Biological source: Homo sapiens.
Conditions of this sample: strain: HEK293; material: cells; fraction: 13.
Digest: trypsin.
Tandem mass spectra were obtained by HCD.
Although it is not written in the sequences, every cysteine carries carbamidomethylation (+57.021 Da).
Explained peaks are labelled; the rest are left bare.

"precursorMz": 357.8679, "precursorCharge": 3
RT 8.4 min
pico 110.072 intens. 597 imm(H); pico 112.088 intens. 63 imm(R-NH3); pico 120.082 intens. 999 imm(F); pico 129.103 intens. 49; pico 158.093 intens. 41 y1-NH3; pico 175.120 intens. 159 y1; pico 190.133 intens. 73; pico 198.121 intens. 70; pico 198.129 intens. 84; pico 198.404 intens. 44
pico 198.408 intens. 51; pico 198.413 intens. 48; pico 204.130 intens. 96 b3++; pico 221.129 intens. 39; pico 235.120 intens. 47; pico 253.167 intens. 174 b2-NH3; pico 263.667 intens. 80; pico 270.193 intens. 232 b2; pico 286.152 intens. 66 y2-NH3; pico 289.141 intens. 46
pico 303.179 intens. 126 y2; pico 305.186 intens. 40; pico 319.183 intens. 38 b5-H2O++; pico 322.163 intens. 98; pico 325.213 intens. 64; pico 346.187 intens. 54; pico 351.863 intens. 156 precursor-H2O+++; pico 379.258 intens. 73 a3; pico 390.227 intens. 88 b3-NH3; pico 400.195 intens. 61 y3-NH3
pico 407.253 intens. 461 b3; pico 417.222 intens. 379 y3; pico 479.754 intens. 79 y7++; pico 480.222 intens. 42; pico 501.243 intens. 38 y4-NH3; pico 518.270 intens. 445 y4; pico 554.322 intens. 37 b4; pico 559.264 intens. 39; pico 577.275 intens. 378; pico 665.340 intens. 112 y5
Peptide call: LRHFTNQR (99%)
PTMs: none | Mass error: +7.9 ppm | Bond coverage: 7 of 7 | Protein: Nesprin-2 (SYNE2, Q8WXH0) | Residues the ladder does not order: none